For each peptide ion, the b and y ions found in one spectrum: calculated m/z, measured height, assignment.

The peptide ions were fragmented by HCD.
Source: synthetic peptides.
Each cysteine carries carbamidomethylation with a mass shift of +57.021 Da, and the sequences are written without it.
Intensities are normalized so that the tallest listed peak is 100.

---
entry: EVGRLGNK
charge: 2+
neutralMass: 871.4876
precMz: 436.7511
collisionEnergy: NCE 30
x: [147.1128, 229.1183, 318.1772, 372.2298, 442.2408, 644.3839, 726.3893]
rel_int: [61, 8, 9, 32, 12, 100, 40]
assignment: ["y(1)", "b(2)", "y(3)", "y(7)^2", "b(4)", "y(6)", "b(7)"]

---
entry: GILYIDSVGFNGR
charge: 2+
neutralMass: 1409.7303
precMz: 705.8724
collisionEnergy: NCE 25
x: [171.1128, 175.1190, 232.1404, 284.1969, 346.1833, 447.2602, 493.2518, 550.2732, 560.3442, 564.2776, 620.8196, 649.3416, 675.3712, 677.3617, 736.3737, 762.4033, 851.4006, 861.4716, 964.4847, 1127.5480, 1240.6321]
rel_int: [20, 4, 6, 57, 7, 36, 14, 67, 13, 11, 9, 19, 2, 2, 34, 2, 100, 4, 75, 50, 10]
assignment: ["b(2)", "y(1)", "y(2)", "b(3)", "y(3)", "b(4)", "y(4)", "y(5)", "b(5)", "y(10)^2", "y(11)^2", "y(6)", "b(6)", "y(12)^2", "y(7)", "b(7)", "y(8)", "b(8)", "y(9)", "y(10)", "y(11)"]

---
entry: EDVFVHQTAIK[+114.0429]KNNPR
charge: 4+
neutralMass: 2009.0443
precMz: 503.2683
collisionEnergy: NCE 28
x: [245.0768, 272.1717, 386.2146, 435.7488, 474.2638, 492.2909, 500.2576, 507.2866, 527.8094, 556.3094, 578.3333, 589.3322, 627.6745, 628.3525, 642.3625, 710.8920, 760.4262, 833.9604, 870.4904]
rel_int: [4, 2, 2, 5, 51, 8, 6, 50, 7, 100, 10, 22, 8, 9, 16, 16, 3, 1, 1]
assignment: ["b(2)", "y(2)", "y(3)", "y(6)^2", "y(11)^3", "y(7)^2", "y(4)", "y(12)^3", "y(8)^2", "y(13)^3", "y(9)^2", "y(14)^3", "y(15)^3", "y(5)", "y(10)^2", "y(11)^2", "y(12)^2", "y(13)^2", "y(6)"]

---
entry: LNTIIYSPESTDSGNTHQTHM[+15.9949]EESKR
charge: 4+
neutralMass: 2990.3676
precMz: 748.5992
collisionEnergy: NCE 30
x: [175.1190, 228.1343, 329.1819, 390.2459, 442.2660, 519.2885, 553.2498, 555.3501, 581.2695, 625.2746, 648.3311, 649.7990, 654.2853, 729.6505, 757.3442, 758.6611, 785.8550, 795.3665, 813.0156, 829.3710, 850.7102, 886.8845, 932.4254, 937.4083, 980.9243, 1045.4456, 1093.9720, 1137.4880, 1161.5317, 1219.0197, 1275.5616]
rel_int: [10, 35, 40, 5, 14, 1, 4, 4, 3, 1, 1, 3, 1, 100, 4, 38, 9, 4, 4, 24, 3, 21, 3, 15, 41, 12, 44, 21, 1, 12, 3]
assignment: ["y(1)", "b(2)", "b(3)", "y(3)", "b(4)", "y(4)", "y(14)^3", "b(5)", "y(9)^2", "y(16)^3", "y(5)", "y(10)^2", "y(17)^3", "y(19)^3", "y(12)^2", "y(20)^3", "y(13)^2", "y(6)", "y(21)^3", "y(14)^2", "y(22)^3", "y(15)^2", "y(7)", "y(16)^2", "y(17)^2", "y(18)^2", "y(19)^2", "y(20)^2", "y(9)", "y(21)^2", "y(22)^2"]

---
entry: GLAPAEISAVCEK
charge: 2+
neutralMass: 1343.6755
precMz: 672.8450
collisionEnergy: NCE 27
x: [171.1128, 242.1499, 436.1860, 535.2545, 539.2824, 552.2737, 587.7922, 606.2916, 652.3665, 693.3236, 806.4077, 935.4503, 1006.4874, 1103.5402, 1174.5773]
rel_int: [13, 7, 5, 4, 2, 100, 20, 4, 2, 17, 11, 12, 10, 25, 2]
assignment: ["b(2)", "b(3)", "y(3)", "y(4)", "b(6)", "y(10)^2", "y(11)^2", "y(5)", "b(7)", "y(6)", "y(7)", "y(8)", "y(9)", "y(10)", "y(11)"]

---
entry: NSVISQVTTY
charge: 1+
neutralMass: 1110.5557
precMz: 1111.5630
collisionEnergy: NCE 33
x: [182.0812, 202.0822, 301.1506, 414.2347, 501.2667, 611.3035, 629.3253, 728.3937]
rel_int: [2, 21, 100, 31, 9, 10, 7, 8]
assignment: ["y(1)", "b(2)", "b(3)", "b(4)", "b(5)", "y(5)", "b(6)", "b(7)"]

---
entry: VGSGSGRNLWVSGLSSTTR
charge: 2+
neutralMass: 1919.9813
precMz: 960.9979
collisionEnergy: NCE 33
x: [175.1190, 276.1666, 377.2143, 464.2463, 551.2784, 601.3052, 715.3482, 721.3839, 808.4159, 828.4323, 907.4843, 1014.5115, 1093.5636, 1113.5800, 1206.6477, 1320.6907]
rel_int: [100, 14, 8, 11, 38, 46, 14, 19, 100, 16, 81, 51, 65, 35, 35, 41]
assignment: ["y(1)", "y(2)", "y(3)", "y(4)", "y(5)", "b(7)", "b(8)", "y(7)", "y(8)", "b(9)", "y(9)", "b(10)", "y(10)", "b(11)", "y(11)", "y(12)"]

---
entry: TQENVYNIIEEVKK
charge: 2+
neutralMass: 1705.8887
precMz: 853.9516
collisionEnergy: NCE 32
x: [147.1128, 230.1135, 275.2078, 359.1561, 374.2762, 473.1991, 503.3188, 568.3215, 572.2675, 632.3614, 674.8772, 735.3308, 739.3985, 745.4454, 803.4278, 849.3737, 858.5295, 962.4578, 972.5724, 1075.5419, 1135.6357, 1204.5845, 1234.7042, 1348.7471, 1477.7897]
rel_int: [10, 100, 24, 28, 15, 24, 18, 2, 24, 30, 2, 3, 4, 34, 1, 2, 16, 8, 38, 2, 90, 1, 21, 29, 41]
assignment: ["y(1)", "b(2)", "y(2)", "b(3)", "y(3)", "b(4)", "y(4)", "y(9)^2", "b(5)", "y(5)", "y(11)^2", "b(6)", "y(12)^2", "y(6)", "y(13)^2", "b(7)", "y(7)", "b(8)", "y(8)", "b(9)", "y(9)", "b(10)", "y(10)", "y(11)", "y(12)"]

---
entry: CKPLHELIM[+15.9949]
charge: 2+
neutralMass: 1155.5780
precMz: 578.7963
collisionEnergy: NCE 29
x: [166.0532, 279.1373, 289.1329, 318.6679, 383.1892, 392.2214, 439.7313, 496.2733, 498.7810, 499.2697, 521.2640, 636.3286, 658.3229, 765.3712, 868.4597, 878.4553, 991.5394]
rel_int: [79, 43, 37, 3, 44, 8, 72, 43, 5, 6, 6, 16, 16, 17, 100, 41, 33]
assignment: ["y(1)", "y(2)", "b(2)", "b(5)^2", "b(6)^2", "y(3)", "b(7)^2", "b(8)^2", "y(8)^2", "b(4)", "y(4)", "b(5)", "y(5)", "b(6)", "y(7)", "b(7)", "b(8)"]

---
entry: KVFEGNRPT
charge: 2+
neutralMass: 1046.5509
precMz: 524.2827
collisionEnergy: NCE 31
x: [120.0655, 217.1183, 228.1707, 375.2391, 410.7010, 416.2272, 487.2623, 504.2816, 544.2838, 673.3264, 820.3948, 919.4632]
rel_int: [7, 9, 11, 3, 2, 2, 4, 4, 19, 20, 100, 34]
assignment: ["y(1)", "y(2)", "b(2)", "b(3)", "y(7)^2", "b(7)^2", "y(4)", "b(4)", "y(5)", "y(6)", "y(7)", "y(8)"]

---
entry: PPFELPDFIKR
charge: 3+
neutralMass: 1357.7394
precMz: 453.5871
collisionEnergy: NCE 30
x: [175.1190, 195.1128, 208.6526, 282.1868, 303.2139, 342.1812, 388.2267, 416.2980, 444.7687, 471.2238, 509.2900, 563.3664, 582.8242, 584.3079, 631.3506, 678.3933, 775.4461, 796.3876, 888.5302, 943.4560, 1017.5728, 1164.6411]
rel_int: [26, 8, 9, 55, 39, 7, 50, 45, 21, 54, 11, 49, 19, 66, 42, 54, 100, 53, 22, 11, 28, 15]
assignment: ["y(1)", "b(2)", "y(3)^2", "y(4)^2", "y(2)", "b(3)", "y(6)^2", "y(3)", "y(7)^2", "b(4)", "y(8)^2", "y(4)", "y(9)^2", "b(5)", "y(10)^2", "y(5)", "y(6)", "b(7)", "y(7)", "b(8)", "y(8)", "y(9)"]

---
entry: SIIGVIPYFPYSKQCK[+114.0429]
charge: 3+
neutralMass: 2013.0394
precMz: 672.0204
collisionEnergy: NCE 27
x: [201.1234, 261.1557, 314.2074, 371.2289, 470.2973, 512.7477, 583.3813, 586.2819, 667.8135, 716.3399, 764.3719, 772.8820, 843.4974, 850.9269, 907.4689, 927.4353, 1024.4880, 1171.5564, 1334.6198, 1431.6726]
rel_int: [33, 1, 5, 4, 4, 15, 2, 12, 2, 100, 7, 27, 1, 8, 9, 4, 48, 11, 4, 31]
assignment: ["b(2)", "y(1)", "b(3)", "b(4)", "b(5)", "y(7)^2", "b(6)", "y(8)^2", "y(9)^2", "y(10)^2", "y(5)", "y(11)^2", "b(8)", "y(13)^2", "y(14)^2", "y(6)", "y(7)", "y(8)", "y(9)", "y(10)"]